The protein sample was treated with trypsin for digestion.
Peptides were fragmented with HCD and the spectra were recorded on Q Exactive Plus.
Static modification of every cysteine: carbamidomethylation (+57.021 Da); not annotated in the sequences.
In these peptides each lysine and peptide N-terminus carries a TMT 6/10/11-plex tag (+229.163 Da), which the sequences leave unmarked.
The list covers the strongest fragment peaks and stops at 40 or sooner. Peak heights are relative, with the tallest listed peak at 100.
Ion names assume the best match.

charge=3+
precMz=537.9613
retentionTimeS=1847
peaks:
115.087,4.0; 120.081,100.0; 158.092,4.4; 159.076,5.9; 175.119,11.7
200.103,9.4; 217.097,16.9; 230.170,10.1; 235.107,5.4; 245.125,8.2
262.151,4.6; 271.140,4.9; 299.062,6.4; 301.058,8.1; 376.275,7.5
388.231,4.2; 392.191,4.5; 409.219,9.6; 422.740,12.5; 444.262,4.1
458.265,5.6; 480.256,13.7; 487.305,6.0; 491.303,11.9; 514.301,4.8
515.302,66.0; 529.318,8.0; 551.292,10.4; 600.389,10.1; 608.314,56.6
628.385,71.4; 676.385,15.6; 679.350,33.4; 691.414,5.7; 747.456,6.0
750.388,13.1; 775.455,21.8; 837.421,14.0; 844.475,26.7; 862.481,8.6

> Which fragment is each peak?
175.119 y1, 262.151 y2, 409.219 y3, 480.256 y4, 551.292 y5, 608.314 y6, 679.350 y7, 750.388 y8, 837.421 y9, 515.302 b3, 628.385 b4, 775.455 b5, 862.481 b6, 158.092 y1-NH3, 245.125 y2-NH3, 392.191 y3-NH3, 844.475 b6-H2O, 487.305 a3, 600.389 a4, 747.456 a5, 159.076 int SA, 200.103 int AAG, 217.097 int FS-H2O, 235.107 int FS, 271.140 int AAGA, 120.081 imm. F, 230.170 intact tag

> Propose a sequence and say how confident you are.
VGEIFSAAGAAFSR
Estimated confidence: 0.99